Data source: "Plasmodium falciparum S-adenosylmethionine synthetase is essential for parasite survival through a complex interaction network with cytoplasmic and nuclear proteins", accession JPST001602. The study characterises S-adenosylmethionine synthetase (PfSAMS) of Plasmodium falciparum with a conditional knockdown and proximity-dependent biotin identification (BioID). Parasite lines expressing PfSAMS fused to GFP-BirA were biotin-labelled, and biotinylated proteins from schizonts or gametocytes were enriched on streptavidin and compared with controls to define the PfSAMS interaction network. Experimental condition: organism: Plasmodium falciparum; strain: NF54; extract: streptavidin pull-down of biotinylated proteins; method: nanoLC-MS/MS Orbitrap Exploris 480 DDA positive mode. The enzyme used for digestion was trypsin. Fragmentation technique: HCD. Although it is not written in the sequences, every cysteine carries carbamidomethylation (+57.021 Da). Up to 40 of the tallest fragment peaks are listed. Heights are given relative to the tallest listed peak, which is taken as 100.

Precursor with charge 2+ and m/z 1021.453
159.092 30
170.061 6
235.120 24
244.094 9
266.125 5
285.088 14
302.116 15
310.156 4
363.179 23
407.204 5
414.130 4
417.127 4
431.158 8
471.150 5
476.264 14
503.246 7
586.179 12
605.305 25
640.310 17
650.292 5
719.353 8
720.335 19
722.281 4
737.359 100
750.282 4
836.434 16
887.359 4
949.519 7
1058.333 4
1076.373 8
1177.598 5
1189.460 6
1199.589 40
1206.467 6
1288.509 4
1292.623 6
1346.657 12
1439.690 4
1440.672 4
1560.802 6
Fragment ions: 503.246 = y4, 640.310 = y5 +H, 737.359 = y6 +P, 836.434 = y7 +V, 949.519 = y8 +L, 1177.598 = y10 +NN, 1292.623 = y11 +D, 1439.690 = y12 +F, 720.335 = y12++, 302.116 = b2 +WD, 431.158 = b3 +E, 750.282 = b6 +GDF, 1206.467 = b10, 244.094 = y2-H2O, 719.353 = y6-H2O, 1076.373 = b9-NH3, 1189.460 = b10-NH3, 1288.509 = b11-NH3, 722.281 = a6, 235.120 = int(PH), 266.125 = int(HQ), 363.179 = int(PHQ), 417.127 = int(DEGD), 476.264 = int(PHQL), 605.305 = int(PHQLE), 159.092 = imm. W
Sequences that fit:
#1 WDEGDFDNNLVPHQLEN, 99%
Elemental formula: C89H124N24O32; Monoisotopic mass: 2040.8813 Da; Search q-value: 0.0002; Neutral mass: 2040.891 Da; Residues whose order the peaks leave open: W1-D2, G4-D5, Q14-N17